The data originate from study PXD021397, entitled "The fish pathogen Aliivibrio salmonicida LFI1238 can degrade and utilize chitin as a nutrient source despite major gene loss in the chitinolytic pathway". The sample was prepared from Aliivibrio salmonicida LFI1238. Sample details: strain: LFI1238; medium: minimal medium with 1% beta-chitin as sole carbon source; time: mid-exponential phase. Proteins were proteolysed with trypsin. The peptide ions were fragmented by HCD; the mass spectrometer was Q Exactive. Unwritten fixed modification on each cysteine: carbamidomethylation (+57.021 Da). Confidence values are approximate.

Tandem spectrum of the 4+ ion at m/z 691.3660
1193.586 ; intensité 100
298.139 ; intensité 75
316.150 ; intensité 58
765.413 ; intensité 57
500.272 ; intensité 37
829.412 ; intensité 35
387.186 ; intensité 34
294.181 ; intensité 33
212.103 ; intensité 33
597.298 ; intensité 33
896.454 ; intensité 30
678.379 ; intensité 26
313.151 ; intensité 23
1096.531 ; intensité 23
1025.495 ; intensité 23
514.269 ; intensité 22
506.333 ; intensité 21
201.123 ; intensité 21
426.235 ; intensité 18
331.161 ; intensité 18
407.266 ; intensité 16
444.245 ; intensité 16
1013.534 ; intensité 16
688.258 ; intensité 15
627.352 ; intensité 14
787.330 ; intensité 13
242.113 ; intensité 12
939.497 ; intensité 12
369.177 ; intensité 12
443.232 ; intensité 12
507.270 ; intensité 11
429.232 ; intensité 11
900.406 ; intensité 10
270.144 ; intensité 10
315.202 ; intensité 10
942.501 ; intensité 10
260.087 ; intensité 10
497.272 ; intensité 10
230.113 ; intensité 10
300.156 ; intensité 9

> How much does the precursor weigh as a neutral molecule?
In daltons, 2761.435, from (m/z − 1.00728) × 4.

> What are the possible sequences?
{"LSDLAPTMLALTGTAIPAEMSGDVLFK": "99%"}

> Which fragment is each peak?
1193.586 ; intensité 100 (y11)
298.139 ; intensité 75 (b3-H2O)
316.150 ; intensité 58 (b3)
765.413 ; intensité 57 (y7)
500.272 ; intensité 37 (b5)
829.412 ; intensité 35 (b8)
387.186 ; intensité 34 (SDLA internal)
294.181 ; intensité 33 (y2)
212.103 ; intensité 33 (GTA-H2O internal)
597.298 ; intensité 33 (y11++)
896.454 ; intensité 30 (y8)
678.379 ; intensité 26 (y6)
313.151 ; intensité 23 (?)
1096.531 ; intensité 23 (y10)
1025.495 ; intensité 23 (y9)
514.269 ; intensité 22 (PTMLA internal)
506.333 ; intensité 21 (y4)
201.123 ; intensité 21 (b2)
426.235 ; intensité 18 (?)
331.161 ; intensité 18 (TGTA internal)
407.266 ; intensité 16 (y3)
444.245 ; intensité 16 (?)
1013.534 ; intensité 16 (b10)
688.258 ; intensité 15 (?)
627.352 ; intensité 14 (PTMLAL internal)
787.330 ; intensité 13 (?)
242.113 ; intensité 12 (?)
939.497 ; intensité 12 (?)
369.177 ; intensité 12 (?)
443.232 ; intensité 12 (PTML internal)
507.270 ; intensité 11 (?)
429.232 ; intensité 11 (b4)
900.406 ; intensité 10 (?)
270.144 ; intensité 10 (APT internal)
315.202 ; intensité 10 (?)
942.501 ; intensité 10 (b9)
260.087 ; intensité 10 (SGD internal)
497.272 ; intensité 10 (?)
230.113 ; intensité 10 (GTA internal)
300.156 ; intensité 9 (DLA internal)

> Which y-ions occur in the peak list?
y2, y3, y4, y6, y7, y8, y9, y10 and y11.

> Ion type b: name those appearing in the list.
b2, b3, b4, b5, b8, b9 and b10.

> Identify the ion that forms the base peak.
That's y11 at m/z 1193.586, in other words the last 11 residues (PAEMSGDVLFK), charge 1+.